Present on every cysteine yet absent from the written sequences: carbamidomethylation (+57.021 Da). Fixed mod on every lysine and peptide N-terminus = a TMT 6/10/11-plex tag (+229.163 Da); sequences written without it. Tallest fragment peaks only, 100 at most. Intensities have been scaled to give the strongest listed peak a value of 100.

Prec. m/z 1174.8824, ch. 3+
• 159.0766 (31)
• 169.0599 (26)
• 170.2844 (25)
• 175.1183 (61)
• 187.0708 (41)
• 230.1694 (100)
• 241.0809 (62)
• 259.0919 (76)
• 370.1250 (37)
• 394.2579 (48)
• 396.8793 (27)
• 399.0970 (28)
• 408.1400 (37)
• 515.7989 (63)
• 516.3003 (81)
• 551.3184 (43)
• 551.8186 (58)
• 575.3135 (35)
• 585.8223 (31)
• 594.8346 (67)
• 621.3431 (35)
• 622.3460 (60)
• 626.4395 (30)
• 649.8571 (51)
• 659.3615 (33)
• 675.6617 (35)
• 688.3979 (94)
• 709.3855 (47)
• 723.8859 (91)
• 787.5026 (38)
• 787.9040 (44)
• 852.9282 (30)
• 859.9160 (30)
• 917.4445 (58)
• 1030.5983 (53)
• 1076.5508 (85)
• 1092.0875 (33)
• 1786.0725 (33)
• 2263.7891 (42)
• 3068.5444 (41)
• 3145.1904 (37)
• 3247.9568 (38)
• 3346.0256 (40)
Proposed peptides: {"KAEENASQEEEEAAEDEGGEEDLASELR": "90%"}
Formula: C137[13C]8H230N36[15N]2O63 | Calculated mass: 3521.6171 Da | Precursor error: +2.3 ppm | Intensity explained: 42% | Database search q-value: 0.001 | Species: Homo sapiens | Neutral mass: 3521.625 Da | Residues the ladder does not order: K1-E3, E4-N5, Q8-E10, E11-D22, A24-L27
Peaks accounted for: y1 = 175.1183, intact tag = 230.1694, b3^2 = 394.2579, b5^2 = 515.7989, b5^2 iso1 = 516.3003, b6^2 = 551.3184, b6^2 iso1 = 551.8186, y5 = 575.3135, b7-H2O^2 = 585.8223, b7^2 = 594.8346, b8-H2O^2 = 649.8571, y6 = 688.3979, b3 = 787.5026, b10^2 = 787.9040, b5 = 1030.5983

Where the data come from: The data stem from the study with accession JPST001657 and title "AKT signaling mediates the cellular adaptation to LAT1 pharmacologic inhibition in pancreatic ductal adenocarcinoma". Organism of origin: Homo sapiens. Experimental condition: strain: MIA PaCa-2; material: cells. The enzyme used for digestion was trypsin. The mass spectrometer was Q Exactive.